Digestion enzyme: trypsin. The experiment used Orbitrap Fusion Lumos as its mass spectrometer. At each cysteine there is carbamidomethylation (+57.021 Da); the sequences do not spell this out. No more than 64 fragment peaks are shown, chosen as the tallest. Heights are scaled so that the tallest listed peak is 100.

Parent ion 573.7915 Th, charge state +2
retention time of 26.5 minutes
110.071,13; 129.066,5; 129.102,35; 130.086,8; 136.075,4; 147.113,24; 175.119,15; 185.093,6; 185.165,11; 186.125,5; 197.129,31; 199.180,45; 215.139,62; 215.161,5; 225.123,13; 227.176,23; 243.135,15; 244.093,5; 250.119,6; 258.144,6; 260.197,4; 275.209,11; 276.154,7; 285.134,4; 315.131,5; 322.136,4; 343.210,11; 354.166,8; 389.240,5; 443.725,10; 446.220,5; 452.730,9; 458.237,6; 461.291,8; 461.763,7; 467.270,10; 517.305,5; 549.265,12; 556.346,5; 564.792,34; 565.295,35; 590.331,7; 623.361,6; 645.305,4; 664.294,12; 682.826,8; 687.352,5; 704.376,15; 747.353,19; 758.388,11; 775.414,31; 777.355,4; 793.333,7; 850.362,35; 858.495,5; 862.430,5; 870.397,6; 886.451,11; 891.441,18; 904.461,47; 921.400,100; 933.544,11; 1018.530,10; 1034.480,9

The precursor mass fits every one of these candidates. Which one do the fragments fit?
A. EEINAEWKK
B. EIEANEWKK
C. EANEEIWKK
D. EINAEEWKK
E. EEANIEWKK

B (EIEANEWKK). b and y ion matches: 5 for A, 9 for B, 4 for C, 7 for D and 4 for E.

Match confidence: 99%
Peak identities:
mz,ion
129.102,y1-H2O
130.086,y1-NH3
147.113,y1
215.139,a2
225.123,b2-H2O
243.135,b2
275.209,y2
315.131,int EAN
354.166,b3-H2O
443.725,y7-H2O²⁺
452.730,y7²⁺
461.291,y3
564.792,parent-H2O²⁺
565.295,parent-H2O²⁺ isotope
590.331,y4
687.352,y5-NH3
704.376,y5
758.388,y6-NH3
775.414,y6
886.451,y7-H2O
904.461,y7